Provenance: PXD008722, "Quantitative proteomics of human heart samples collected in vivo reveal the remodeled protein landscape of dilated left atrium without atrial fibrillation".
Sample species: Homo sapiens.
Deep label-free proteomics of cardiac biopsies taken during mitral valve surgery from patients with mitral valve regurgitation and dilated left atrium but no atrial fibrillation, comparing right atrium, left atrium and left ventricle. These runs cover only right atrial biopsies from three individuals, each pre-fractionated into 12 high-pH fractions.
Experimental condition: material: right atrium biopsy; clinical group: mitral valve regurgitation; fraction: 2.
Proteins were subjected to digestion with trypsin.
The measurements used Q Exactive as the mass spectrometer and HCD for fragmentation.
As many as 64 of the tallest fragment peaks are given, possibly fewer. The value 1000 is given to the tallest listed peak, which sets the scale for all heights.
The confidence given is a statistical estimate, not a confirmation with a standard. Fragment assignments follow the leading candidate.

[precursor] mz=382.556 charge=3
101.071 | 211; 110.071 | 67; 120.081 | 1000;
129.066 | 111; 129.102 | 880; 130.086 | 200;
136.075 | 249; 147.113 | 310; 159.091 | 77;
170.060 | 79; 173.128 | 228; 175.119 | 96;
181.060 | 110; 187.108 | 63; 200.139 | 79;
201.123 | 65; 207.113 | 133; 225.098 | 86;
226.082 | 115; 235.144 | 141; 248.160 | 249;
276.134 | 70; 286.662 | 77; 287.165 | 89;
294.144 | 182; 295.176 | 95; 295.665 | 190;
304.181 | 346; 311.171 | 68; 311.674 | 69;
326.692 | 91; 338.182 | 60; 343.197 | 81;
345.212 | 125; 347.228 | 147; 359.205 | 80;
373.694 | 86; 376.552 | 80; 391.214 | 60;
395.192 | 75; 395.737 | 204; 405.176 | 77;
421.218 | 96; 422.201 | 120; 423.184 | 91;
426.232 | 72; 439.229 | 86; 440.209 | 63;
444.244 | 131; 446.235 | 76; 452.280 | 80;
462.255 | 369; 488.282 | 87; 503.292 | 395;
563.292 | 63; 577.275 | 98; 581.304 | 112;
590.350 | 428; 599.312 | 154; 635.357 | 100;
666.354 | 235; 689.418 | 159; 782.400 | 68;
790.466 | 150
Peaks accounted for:
| m/z | ion |
|---|---|
| 147.11 | y1+ |
| 248.16 | y2+ |
| 347.23 | y3+ |
| 462.26 | y4+ |
| 590.35 | y5+ |
| 689.42 | y6+ |
| 345.21 | y6++ |
| 790.47 | y7+ |
| 395.74 | y7++ |
| 452.28 | y8++ |
| 129.10 | y1-H2O+ |
| 130.09 | y1-NH3+ |
| 444.24 | y4-H2O+ |
| 287.17 | y5-NH3++ |
| 225.10 | b2-H2O+ |
| 226.08 | b2-NH3+ |
| 338.18 | b3-H2O+ |
| 439.23 | b4-H2O+ |
| 440.21 | b4-NH3+ |
| 782.40 | b7-NH3+ |
| 391.21 | b7-H2O++ |
| 101.07 | a1+ |
| 376.55 | p-H2O+++ |
| 343.20 | internal VKD |
Possible peptides:
  QNLTVKDVTK | confident, 99%
PTMs: none
Molecular formula: C49H88N14O17
Calculated monoisotopic mass: 1144.6452 Da
Intensity explained: 44%
Bond coverage: 8 of 9
Source protein: Titin (TTN, Q8WZ42)
Position in protein: 2321-2330
Neutral mass: 1144.646 Da